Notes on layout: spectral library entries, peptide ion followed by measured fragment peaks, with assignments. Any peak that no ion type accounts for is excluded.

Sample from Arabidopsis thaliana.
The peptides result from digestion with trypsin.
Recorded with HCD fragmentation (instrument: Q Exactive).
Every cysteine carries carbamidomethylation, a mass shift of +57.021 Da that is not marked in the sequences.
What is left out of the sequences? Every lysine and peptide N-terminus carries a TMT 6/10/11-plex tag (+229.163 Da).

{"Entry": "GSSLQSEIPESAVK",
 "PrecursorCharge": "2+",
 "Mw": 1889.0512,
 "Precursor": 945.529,
 "peakList": [[230.170, 527, "tag ion"], [287.190, 50, "b(1)"], [374.223, 51, "b(2)"], [376.275, 439, "y(1)"], [433.260, 60, "a(3)"], [461.256, 145, "b(3)"], [475.346, 126, "y(2)"], [574.338, 151, "b(4)"], [633.412, 192, "y(4)"], [674.401, 75, "a(5)"], [702.395, 287, "b(5)"], [762.446, 60, "y(5)"], [789.433, 114, "b(6)"], [859.508, 999, "y(6)"], [890.479, 166, "a(7)"], [900.462, 74, "b(7)-H2O"], [918.471, 753, "b(7)"], [936.533, 138, "precursor-H2O++"], [937.026, 219, "precursor-NH3++"], [972.593, 150, "y(7)"], [1003.560, 116, "a(8)"], [1031.554, 584, "b(8)"], [1101.632, 71, "y(8)"], [1188.672, 150, "y(9)"], [1257.653, 84, "b(10)"], [1316.728, 60, "y(10)"], [1415.731, 54, "b(12)"]]}
Est. probability: 0.99

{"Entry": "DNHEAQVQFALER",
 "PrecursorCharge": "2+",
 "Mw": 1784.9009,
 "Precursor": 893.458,
 "peakList": [[110.070, 146, "imm H"], [175.119, 730, "y(1)"], [230.170, 999, "tag ion"], [287.133, 128, "y(2)-NH3"], [345.197, 647, "b(1)"], [400.216, 123, "y(3)-NH3"], [459.239, 376, "b(2)"], [462.717, 339, "b(6)++"], [512.255, 312, "b(7)++"], [568.297, 277, "a(3)"], [576.280, 508, "b(8)++"], [596.293, 318, "b(3)"], [635.344, 178, "y(5)"], [649.817, 201, "b(9)++"], [685.329, 204, "b(10)++"], [697.337, 167, "a(4)"], [725.341, 585, "b(4)"], [763.402, 229, "y(6)"], [796.369, 269, "b(5)"], [862.474, 383, "y(7)"], [884.444, 355, "precursor-H2O++"], [884.945, 747, "precursor-NH3++"], [924.432, 415, "b(6)"], [990.520, 260, "y(8)"], [1023.501, 384, "b(7)"], [1061.569, 803, "y(9)"], [1151.548, 168, "b(8)"], [1190.614, 570, "y(10)"], [1327.666, 309, "y(11)"], [1441.692, 456, "y(12)"], [1482.717, 128, "b(11)"], [1611.782, 161, "b(12)"]]}
Est. probability: 0.99